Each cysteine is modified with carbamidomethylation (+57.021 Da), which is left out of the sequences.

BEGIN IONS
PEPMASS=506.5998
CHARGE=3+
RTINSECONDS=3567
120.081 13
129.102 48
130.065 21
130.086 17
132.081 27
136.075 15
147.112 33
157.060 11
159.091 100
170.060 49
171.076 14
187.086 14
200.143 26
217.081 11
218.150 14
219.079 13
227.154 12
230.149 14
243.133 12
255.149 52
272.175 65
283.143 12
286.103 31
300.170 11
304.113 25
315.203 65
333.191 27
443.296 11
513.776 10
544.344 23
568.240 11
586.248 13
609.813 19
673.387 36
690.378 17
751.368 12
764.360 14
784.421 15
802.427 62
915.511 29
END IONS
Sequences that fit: {"WLSSEIEETKPAK": "99%"}
Calculated monoisotopic mass: 1516.7773 Da
Error: +0.2 ppm
Intensity explained: 63%
Backbone bonds with an ion: 9 of 12
From protein: NADH dehydrogenase [ubiquinone] 1 alpha subcomplex subunit 9, mitochondrial (Ndufa9, Q9DC69)
Taxon: Mus musculus
Order not fixed by the main ion series: W1-L2, S3-E5
Annotated peaks: W immonium = 159.091, a2 = 272.175, y3 = 315.203, y7 = 802.427, y1-H2O = 129.102, y6 = 673.387, y1 = 147.112, internal SSE-H2O = 286.103, y8 = 915.511, internal SSE = 304.113, y5 = 544.344, y11^2+ = 609.813, y1-NH3 = 130.086, y7-H2O = 784.421, y2 = 218.150, internal TK = 230.149, internal EI = 243.133, y4 = 443.296, b2 = 300.170, internal SE = 217.081, y9-H2O^2+ = 513.776

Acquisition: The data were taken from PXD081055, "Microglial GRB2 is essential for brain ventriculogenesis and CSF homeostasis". Sample from Mus musculus. The sample: material: whole brain; genotype: wild type (Grb2 fl/fl control). For digestion, trypsin was used. Mass spectrometer Q Exactive Plus, fragmentation HCD.